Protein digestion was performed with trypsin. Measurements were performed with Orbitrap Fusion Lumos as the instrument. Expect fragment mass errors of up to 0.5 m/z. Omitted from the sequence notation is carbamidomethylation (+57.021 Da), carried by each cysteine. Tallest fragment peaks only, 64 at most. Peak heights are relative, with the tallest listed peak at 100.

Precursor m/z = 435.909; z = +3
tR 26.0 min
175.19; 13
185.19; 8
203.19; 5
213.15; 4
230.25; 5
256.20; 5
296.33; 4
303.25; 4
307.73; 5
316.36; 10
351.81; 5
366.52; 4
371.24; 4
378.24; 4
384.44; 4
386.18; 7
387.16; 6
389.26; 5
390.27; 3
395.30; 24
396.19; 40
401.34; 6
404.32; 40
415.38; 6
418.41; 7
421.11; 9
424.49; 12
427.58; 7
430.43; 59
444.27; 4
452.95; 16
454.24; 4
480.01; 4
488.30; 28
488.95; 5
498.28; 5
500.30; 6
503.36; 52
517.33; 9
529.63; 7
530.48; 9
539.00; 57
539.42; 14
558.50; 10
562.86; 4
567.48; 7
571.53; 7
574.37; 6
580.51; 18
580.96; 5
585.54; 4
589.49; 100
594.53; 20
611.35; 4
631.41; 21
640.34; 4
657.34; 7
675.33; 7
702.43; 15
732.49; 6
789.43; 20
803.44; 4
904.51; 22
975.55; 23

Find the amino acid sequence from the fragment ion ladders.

Precursor m/z = 435.909, charge = 3+, neutral mass = 1304.705 Da.

The y ladder begins at 19.018 (water plus a proton) and is read from the C-terminus:
y1 175.19: +156.17 = R
y3 404.32: +229.13 = a mass that would fit D + N, or K/Q + T
y4 503.36: +99.04 = V
y5 631.41: +128.05 = K/Q
y6 732.49: +101.08 = T
y7 789.43: +56.94 = G
y8 904.51: +115.08 = D
y9 975.55: +71.04 = A
Mass difference, last y ion to MH+: 330.16 = an unassigned stretch

Beginning at a proton (1.007), read the b ions from the N-terminus:
b2 230.25: +229.24 = a mass that would fit D + N, or K/Q + T
b? 517.33: +287.08 = a mass that would fit M + R, or T + W
b? 574.37: +57.04 = G
b? 675.33: +100.96 = T
b? 803.44: +128.11 = K/Q

b 230.25 plus y 975.55 differs from the neutral mass plus two protons by 100.92 = T

Putting the steps together: <gap 229.24>TADGT(K/Q)V<gap 229.13>R. This is not a full sequence.

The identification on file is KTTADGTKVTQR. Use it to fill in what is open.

KT weighs 229.143, for the gap of 229.24.
TQ weighs 229.106, for the gap of 229.13.
The whole peptide comes to 1304.705 Da, against 1304.705 measured.

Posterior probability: 99%
Fragment assignments: y1 (175.19) | b2-NH3 (213.15) | b2 (230.25) | y5²⁺ (316.36) | y7²⁺ (395.30) | y3 (404.32) | y8²⁺ (452.95) | y9²⁺ (488.30) | b5-NH3 (500.30) | y4 (503.36) | b5 (517.33) | y10²⁺ (539.00) | b6 (574.37) | y11-H2O²⁺ (580.51) | y11²⁺ (589.49) | y5 (631.41) | b7-H2O (657.34) | b7 (675.33) | y6 (732.49) | y7 (789.43) | b8 (803.44) | y8 (904.51) | y9 (975.55)